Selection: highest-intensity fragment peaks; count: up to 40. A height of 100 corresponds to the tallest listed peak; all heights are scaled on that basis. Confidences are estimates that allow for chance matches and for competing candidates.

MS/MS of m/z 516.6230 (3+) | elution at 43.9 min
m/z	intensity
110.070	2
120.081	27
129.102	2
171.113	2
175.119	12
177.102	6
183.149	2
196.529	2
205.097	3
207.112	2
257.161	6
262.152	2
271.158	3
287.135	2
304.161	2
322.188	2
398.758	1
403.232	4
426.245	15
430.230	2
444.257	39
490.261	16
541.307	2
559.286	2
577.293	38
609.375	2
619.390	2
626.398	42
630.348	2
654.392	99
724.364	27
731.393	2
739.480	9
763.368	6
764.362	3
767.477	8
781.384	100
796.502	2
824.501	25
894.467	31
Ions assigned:
| m/z | ion |
|---|---|
| 175.119 | y1+ +R |
| 304.161 | y2+ +E |
| 403.232 | y3+ +V |
| 490.261 | y4+ +S |
| 577.293 | y5+ +S |
| 724.364 | y6+ +F |
| 781.384 | y7+ +G |
| 894.467 | y8+ +I |
| 444.257 | b4+ |
| 541.307 | b5+ +P |
| 271.158 | b5++ |
| 654.392 | b6+ +I |
| 767.477 | b7+ +I |
| 824.501 | b8+ +G |
| 287.135 | y2-NH3+ |
| 559.286 | y5-H2O+ |
| 763.368 | y7-H2O+ |
| 764.362 | y7-NH3+ |
| 120.081 | b2-NH3++ |
| 426.245 | b4-H2O+ |
| 262.152 | b5-H2O++ |
| 626.398 | a6+ |
| 739.480 | a7+ |
| 796.502 | a8+ |
| 171.113 | internal IG |
| 177.102 | internal GF-CO |
| 205.097 | internal GF |
Peptide call: RVTSPIIGFSSVER
Match probability: 0.99
Also possible: none found
PTMs: none; Monoisotopic mass: 1546.8467 Da; Bonds covered: 10 of 13; Species: Sordaria macrospora; Observed mass: 1546.847 Da; Stretches of unproven order: R1-S4
Likely co-fragmented peptide: LAHILATPTLSPADK, charge 3, m/z 516.63; its peaks: b3+ 322.188, y4+ 430.230, b6+ 619.390, y6+ 630.348, y7+ 731.393

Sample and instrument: Organism: Sordaria macrospora. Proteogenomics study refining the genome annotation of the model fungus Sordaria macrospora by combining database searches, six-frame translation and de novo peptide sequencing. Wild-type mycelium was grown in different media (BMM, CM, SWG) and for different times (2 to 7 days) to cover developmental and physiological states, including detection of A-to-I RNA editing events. Enzyme used for proteolysis: trypsin.